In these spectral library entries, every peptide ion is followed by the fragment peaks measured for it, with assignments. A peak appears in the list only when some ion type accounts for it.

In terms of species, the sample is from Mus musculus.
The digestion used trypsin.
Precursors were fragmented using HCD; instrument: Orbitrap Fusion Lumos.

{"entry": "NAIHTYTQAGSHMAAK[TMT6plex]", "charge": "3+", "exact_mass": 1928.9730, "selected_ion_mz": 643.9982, "mz": [158.092,186.087,230.170,237.123,239.114,251.150,265.118,269.107,299.171,376.276,393.728,436.230,447.313,501.274,518.350,537.277,556.790,615.827,649.390,697.359,738.876,747.882,786.448,807.405,816.411,873.480,930.501,1001.538,1126.525,1129.598,1144.536,1230.642,1393.705], "intensity": [0.29,0.34,0.22,0.10,0.17,0.09,0.07,0.06,0.15,0.36,0.11,0.11,0.60,0.06,1.00,0.07,0.06,0.13,0.84,0.09,0.06,0.14,0.22,0.06,0.09,0.10,0.33,0.22,0.09,0.06,0.06,0.07,0.06], "ann": ["a_2","b_2","intact tag","int(TY-CO)","int(HT)","int(IH)","int(TY)","int(HM)","b_3","y_1","y_5++","b_4","y_2","y_8++","y_3","b_5","y_9-NH3++","y_10++","y_4","y_11++","y_12-H2O++","y_12++","y_5","y_13-H2O++","y_13++","y_6","y_7","y_8","b_11-H2O","y_9","b_11","y_10","y_11"]}
ID confidence: 99%

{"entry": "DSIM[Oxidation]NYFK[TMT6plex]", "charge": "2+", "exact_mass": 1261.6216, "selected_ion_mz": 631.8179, "mz": [136.076,175.071,185.055,203.066,230.170,261.127,262.086,298.140,316.150,376.276,425.149,445.175,463.186,465.733,523.344,686.407,783.424,800.450,883.487,947.485], "intensity": [0.04,0.04,0.02,0.05,0.19,0.04,0.11,0.20,0.07,0.57,0.05,0.03,0.06,0.02,1.00,0.39,0.09,0.38,0.23,0.03], "ann": ["imm Y","a_2","b_2-H2O","b_2","intact tag","int(IM[Oxidation])","int(M[Oxidation]N)","b_3-H2O","b_3","y_1","int(M[Oxidation]NY)","b_4-H2O","b_4","y_5-NH3++","y_2","y_3","y_4-NH3","y_4","y_5-CH4SO","y_5"]}
ID confidence: 99%